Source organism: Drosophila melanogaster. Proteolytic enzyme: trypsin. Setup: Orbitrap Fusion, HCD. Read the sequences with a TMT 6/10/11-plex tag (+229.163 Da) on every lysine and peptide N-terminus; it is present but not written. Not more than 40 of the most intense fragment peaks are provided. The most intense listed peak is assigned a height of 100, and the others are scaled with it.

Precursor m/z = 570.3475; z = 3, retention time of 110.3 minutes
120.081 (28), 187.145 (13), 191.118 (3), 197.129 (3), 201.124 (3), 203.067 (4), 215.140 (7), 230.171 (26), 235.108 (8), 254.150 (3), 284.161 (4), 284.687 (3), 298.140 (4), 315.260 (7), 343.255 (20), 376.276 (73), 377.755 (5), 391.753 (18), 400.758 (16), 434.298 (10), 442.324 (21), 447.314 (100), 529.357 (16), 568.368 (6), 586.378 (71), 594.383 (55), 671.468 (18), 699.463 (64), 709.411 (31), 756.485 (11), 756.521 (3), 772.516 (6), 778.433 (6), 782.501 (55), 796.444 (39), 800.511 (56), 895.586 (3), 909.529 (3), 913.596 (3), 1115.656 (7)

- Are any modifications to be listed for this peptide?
  None to report.

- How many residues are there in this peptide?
  Its length is 12 residues.

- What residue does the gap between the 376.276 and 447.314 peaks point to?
  Gap: 71.038 | Match: alanine (A) | Residue mass: 71.037

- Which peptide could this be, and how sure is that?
  IVSGLTLSDFAK
Chance of being right: 0.99

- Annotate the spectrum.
  376.276 [y1]; 447.314 [y2]; 594.383 [y3]; 709.411 [y4]; 796.444 [y5]; 909.529 [y6]; 343.255 [b1]; 442.324 [b2]; 529.357 [b3]; 586.378 [b4]; 699.463 [b5]; 800.511 [b6]; 913.596 [b7]; 1115.656 [b9]; 778.433 [y5-H2O]; 568.368 [b4-H2O]; 782.501 [b6-H2O]; 895.586 [b7-H2O]; 315.260 [a1]; 671.468 [a5]; 772.516 [a6]; 187.145 [int LT-CO]; 197.129 [int LT-H2O]; 201.124 [int LS]; 203.067 [int SD]; 215.140 [int LT]; 120.081 [imm. F]; 230.171 [whole tag]